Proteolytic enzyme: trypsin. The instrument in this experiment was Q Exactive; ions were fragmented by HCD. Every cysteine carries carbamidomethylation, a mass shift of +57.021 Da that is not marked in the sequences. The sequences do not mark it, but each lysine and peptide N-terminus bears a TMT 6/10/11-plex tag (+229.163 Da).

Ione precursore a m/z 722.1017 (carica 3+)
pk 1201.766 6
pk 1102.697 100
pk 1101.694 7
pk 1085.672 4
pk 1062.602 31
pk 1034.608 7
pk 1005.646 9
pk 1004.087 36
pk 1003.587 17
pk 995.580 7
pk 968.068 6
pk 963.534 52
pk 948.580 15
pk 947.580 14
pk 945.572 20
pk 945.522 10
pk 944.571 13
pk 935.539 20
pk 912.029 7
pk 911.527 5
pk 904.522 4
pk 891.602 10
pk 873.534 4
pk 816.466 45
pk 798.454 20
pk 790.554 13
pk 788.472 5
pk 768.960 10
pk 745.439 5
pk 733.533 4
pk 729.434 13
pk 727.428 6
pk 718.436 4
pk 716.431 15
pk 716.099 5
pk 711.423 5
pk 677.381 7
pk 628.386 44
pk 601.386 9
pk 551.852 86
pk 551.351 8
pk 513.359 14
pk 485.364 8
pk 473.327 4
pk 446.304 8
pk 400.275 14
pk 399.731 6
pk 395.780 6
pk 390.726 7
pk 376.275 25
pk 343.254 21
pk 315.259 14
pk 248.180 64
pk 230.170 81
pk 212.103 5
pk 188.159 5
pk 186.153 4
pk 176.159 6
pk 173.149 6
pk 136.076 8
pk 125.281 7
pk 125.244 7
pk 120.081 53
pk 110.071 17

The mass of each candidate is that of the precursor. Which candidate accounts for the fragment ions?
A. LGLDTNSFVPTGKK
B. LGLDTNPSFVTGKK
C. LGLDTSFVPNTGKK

C, that is, LGLDTSFVPNTGKK.

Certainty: almost certain
What each peak is:
ion	m/z
y1 +K	376.275
y2 +K	733.533
y3 +G	790.554
y3^2	395.780
y4 +T	891.602
y4^2	446.304
y5 +N	1005.646
y6 +P	1102.697
y6^2	551.852
y7 +V	1201.766
y7^2	601.386
y9^2 +SF	718.436
y10^2 +T	768.960
y13^2 +GLD	911.527
b1 +L	343.254
b2 +G	400.275
b3 +L	513.359
b4 +D	628.386
b5 +T	729.434
b6 +S	816.466
b7 +F	963.534
b8 +V	1062.602
y6-NH3	1085.672
b5-H2O	711.423
b6-H2O	798.454
b7-H2O	945.522
a1	315.259
a3	485.364
a6	788.472
a7	935.539
a8	1034.608
precursor-H2O^3	716.099
precursor-NH3^3	716.431
PN internal	212.103
PNTGK internal	727.428
imm F	120.081
cleaved tag	230.170
y13^2 isotope	912.029